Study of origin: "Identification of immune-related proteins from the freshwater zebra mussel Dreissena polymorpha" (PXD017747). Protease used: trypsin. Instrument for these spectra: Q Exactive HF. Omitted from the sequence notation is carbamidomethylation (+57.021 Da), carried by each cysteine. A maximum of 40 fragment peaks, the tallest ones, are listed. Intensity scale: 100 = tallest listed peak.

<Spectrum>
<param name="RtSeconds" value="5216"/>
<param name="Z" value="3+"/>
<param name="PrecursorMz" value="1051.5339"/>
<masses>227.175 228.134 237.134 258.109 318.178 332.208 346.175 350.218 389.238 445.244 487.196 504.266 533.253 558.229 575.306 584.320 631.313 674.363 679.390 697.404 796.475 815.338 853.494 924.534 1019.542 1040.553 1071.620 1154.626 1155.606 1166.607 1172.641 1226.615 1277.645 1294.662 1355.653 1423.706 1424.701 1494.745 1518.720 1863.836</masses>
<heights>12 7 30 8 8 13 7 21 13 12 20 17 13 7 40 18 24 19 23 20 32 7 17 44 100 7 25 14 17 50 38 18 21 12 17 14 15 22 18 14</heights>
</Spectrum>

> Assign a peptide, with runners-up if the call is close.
{"HVIFSIVGAFTPTCQAEQFPTFVADIEK": "near certain, 99%"}

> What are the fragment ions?
228.134 int VGA, 237.134 b2, 258.109 int EQ, 332.208 b3-H2O, 346.175 int FTP, 350.218 b3, 389.238 y3, 445.244 int PTFV, 487.196 int PTCQ, 504.266 y4, 575.306 y5, 584.320 b5, 674.363 y6, 679.390 b6-H2O, 697.404 b6, 796.475 b7, 853.494 b8, 924.534 b9, 1019.542 y9, 1154.626 b11-H2O, 1166.607 y10, 1172.641 b11, 1277.645 y11-NH3, 1294.662 y11, 1423.706 y12, 1424.701 y12 M+1, 1494.745 y13
Probably co-isolated: ILGEATMYADNIDTEYEADMELHLVNGK (3+, m/z 1052.49): 227.175 b2, 318.178 y3, 1040.553 y9, 1226.615 y11, 1355.653 y12, 1518.720 y13, 1863.836 y16